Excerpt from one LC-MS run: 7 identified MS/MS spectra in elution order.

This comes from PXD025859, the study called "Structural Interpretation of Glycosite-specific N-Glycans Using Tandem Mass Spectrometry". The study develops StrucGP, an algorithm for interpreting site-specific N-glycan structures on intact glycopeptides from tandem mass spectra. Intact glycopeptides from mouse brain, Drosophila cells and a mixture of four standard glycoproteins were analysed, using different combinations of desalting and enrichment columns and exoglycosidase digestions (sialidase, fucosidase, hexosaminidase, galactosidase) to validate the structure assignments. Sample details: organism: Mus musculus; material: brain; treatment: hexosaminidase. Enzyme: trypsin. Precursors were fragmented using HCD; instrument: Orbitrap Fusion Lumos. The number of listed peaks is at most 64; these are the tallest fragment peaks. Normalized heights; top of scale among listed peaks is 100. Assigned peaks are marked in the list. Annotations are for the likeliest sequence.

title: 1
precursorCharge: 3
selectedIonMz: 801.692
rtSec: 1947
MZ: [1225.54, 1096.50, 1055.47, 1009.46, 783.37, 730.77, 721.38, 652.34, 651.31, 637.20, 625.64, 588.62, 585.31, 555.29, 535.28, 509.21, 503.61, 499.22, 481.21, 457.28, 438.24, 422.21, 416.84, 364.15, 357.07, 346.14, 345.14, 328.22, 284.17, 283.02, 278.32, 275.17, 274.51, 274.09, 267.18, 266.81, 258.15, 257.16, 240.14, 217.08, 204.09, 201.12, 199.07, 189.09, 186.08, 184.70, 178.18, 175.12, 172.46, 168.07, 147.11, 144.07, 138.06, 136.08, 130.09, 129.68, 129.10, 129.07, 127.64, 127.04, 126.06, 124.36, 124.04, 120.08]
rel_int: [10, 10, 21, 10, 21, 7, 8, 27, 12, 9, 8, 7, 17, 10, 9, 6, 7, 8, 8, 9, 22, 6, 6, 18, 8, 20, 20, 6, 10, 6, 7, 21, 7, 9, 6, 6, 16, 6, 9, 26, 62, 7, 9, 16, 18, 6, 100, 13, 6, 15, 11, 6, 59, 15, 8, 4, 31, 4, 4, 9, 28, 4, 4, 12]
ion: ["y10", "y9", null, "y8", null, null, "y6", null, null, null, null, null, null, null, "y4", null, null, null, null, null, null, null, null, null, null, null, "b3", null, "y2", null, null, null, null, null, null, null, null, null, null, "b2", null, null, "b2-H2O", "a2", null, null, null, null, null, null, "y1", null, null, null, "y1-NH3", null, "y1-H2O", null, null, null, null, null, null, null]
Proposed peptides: {"SEQLSSSSDGSLESC(+57.02)QSVNHHK": 0.90}
Bond coverage: 9 of 21; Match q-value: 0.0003

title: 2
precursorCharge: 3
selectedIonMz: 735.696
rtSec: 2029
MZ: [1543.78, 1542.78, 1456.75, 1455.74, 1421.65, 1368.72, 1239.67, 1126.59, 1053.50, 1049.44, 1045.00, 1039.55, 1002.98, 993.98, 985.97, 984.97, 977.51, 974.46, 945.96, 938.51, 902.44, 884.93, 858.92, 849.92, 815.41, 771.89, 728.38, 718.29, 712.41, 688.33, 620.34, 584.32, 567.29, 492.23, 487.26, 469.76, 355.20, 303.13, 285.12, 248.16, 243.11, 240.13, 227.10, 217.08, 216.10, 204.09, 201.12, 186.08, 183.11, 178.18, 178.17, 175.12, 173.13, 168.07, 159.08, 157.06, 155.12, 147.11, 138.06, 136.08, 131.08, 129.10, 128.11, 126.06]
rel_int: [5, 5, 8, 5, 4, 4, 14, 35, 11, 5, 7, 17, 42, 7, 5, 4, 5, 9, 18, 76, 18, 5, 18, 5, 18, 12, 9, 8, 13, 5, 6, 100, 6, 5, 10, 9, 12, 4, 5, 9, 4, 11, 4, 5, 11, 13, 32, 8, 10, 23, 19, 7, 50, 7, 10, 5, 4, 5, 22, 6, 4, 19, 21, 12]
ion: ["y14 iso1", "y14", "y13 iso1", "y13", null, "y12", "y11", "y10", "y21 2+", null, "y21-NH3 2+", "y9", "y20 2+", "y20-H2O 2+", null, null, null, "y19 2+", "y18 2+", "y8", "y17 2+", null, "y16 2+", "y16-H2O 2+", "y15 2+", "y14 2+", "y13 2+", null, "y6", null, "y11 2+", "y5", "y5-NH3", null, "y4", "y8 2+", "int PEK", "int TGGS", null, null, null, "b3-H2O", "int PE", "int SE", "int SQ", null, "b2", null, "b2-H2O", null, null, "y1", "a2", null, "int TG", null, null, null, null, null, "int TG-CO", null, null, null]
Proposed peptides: {"VTGGSSSSSSELSTPEKPPSQR": 0.99}
Bond coverage: 18 of 21; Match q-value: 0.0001

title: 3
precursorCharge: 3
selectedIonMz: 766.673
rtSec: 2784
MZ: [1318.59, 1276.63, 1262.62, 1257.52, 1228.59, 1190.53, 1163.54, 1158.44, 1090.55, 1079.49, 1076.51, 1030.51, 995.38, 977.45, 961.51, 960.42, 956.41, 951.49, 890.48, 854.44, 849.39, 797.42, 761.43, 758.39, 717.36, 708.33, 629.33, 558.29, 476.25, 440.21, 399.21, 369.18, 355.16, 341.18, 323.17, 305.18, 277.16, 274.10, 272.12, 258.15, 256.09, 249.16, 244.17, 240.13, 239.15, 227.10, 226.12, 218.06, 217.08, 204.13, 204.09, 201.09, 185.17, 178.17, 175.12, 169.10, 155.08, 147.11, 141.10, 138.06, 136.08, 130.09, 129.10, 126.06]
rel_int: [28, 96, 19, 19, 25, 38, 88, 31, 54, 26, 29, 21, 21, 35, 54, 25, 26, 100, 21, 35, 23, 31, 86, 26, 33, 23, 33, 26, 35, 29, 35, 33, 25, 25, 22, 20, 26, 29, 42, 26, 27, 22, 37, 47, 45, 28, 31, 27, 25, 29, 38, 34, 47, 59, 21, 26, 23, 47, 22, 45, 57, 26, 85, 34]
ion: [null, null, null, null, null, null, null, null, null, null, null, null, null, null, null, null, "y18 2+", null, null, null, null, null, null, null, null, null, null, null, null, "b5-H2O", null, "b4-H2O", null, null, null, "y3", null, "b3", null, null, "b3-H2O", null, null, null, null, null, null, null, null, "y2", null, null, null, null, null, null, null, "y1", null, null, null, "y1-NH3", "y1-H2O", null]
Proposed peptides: {"EGSLAEADHTAHEEMEANATGK": 0.90}
Bond coverage: 5 of 21; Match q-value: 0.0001

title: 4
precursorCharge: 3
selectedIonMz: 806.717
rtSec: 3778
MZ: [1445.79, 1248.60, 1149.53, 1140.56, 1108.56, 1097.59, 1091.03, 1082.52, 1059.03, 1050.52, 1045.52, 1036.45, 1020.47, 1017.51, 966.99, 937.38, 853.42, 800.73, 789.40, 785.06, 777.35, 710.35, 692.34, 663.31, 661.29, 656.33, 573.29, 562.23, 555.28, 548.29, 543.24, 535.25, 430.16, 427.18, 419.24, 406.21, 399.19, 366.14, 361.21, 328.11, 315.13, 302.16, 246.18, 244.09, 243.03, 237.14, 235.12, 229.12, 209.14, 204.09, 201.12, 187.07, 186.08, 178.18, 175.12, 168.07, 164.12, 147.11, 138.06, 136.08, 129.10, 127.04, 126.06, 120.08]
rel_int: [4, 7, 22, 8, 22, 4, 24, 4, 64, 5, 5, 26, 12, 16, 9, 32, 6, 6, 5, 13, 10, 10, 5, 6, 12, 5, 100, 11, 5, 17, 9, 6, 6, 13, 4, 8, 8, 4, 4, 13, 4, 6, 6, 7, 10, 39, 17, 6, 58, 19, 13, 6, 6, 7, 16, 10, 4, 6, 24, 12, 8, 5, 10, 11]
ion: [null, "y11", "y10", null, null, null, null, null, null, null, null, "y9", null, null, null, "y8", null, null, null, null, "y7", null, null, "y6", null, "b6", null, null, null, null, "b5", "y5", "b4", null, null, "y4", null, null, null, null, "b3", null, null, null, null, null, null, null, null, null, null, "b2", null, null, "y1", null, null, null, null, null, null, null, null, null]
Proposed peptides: {"GEQDLISNGQQVLVC(+57.02)NQEGSSR": 0.99}
Bond coverage: 14 of 21; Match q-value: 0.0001

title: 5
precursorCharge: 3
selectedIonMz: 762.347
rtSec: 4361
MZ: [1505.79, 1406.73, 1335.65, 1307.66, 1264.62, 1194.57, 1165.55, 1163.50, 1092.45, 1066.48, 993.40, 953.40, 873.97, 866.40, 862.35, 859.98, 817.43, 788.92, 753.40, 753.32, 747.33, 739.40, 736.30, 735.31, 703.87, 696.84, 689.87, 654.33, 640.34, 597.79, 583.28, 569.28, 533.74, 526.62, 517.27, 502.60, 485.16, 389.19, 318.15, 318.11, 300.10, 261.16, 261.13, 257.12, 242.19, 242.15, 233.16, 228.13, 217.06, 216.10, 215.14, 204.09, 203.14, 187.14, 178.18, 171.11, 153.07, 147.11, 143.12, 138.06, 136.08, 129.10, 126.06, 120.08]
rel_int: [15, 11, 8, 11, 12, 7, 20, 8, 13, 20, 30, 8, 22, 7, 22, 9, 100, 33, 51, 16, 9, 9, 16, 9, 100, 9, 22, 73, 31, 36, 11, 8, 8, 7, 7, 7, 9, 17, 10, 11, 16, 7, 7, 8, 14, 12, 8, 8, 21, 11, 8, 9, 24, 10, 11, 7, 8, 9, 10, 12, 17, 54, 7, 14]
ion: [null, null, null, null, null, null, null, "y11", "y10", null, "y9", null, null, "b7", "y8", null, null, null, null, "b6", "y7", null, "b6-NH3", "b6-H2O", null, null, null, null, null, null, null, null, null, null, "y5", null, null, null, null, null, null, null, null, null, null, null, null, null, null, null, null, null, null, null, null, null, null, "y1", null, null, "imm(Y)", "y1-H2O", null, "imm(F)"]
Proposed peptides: {"QFYDQALQQAVMDDDANNAK": 0.90}
Bond coverage: 9 of 19; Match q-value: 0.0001

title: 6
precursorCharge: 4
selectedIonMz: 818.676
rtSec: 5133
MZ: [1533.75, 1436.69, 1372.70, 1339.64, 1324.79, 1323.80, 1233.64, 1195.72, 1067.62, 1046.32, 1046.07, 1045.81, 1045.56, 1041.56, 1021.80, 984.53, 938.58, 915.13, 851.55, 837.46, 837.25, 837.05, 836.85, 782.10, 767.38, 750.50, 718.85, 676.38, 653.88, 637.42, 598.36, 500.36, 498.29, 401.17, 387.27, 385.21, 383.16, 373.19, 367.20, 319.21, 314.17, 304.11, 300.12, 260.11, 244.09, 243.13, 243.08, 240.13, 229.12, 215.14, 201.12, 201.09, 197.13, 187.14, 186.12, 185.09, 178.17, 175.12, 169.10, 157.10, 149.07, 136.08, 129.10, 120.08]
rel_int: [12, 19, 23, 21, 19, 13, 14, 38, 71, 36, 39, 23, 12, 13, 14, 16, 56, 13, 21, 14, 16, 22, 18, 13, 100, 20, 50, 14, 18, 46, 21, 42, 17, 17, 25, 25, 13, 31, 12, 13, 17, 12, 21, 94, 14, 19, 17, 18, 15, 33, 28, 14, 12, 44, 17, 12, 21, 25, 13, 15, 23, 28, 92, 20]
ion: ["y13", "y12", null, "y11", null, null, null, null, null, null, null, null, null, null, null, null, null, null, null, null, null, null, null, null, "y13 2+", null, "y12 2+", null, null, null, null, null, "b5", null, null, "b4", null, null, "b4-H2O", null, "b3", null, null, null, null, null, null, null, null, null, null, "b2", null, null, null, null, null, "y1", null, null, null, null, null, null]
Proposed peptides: {"EALAIIGDINTATVSTPAPPPVDDSWLQHSR": 0.90}
Bond coverage: 8 of 30; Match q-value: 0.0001

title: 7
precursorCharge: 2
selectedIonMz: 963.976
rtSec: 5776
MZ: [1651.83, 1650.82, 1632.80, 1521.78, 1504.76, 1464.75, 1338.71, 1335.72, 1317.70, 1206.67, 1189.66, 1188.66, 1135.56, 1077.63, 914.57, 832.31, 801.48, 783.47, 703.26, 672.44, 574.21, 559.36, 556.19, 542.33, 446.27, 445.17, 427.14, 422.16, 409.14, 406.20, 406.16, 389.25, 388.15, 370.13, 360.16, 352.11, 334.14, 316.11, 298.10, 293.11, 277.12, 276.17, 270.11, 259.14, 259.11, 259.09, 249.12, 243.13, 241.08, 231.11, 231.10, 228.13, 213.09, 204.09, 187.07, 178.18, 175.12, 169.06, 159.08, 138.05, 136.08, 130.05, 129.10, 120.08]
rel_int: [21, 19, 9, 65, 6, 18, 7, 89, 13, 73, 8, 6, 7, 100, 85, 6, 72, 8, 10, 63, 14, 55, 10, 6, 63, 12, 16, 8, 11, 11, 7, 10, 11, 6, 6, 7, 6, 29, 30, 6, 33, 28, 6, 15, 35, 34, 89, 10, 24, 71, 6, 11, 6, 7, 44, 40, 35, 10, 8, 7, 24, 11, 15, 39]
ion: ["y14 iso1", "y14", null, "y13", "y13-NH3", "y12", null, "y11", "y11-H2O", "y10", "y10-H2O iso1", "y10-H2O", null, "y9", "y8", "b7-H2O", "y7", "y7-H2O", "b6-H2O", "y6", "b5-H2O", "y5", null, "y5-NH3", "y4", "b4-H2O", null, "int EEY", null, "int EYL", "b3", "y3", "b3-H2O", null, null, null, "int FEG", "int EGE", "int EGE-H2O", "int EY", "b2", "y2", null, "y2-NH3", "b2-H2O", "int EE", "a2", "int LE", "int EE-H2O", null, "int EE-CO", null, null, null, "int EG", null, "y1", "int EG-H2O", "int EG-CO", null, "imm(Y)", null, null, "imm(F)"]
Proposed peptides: {"EFEGEEEYLEILGITR": 0.99}
Bond coverage: 14 of 15; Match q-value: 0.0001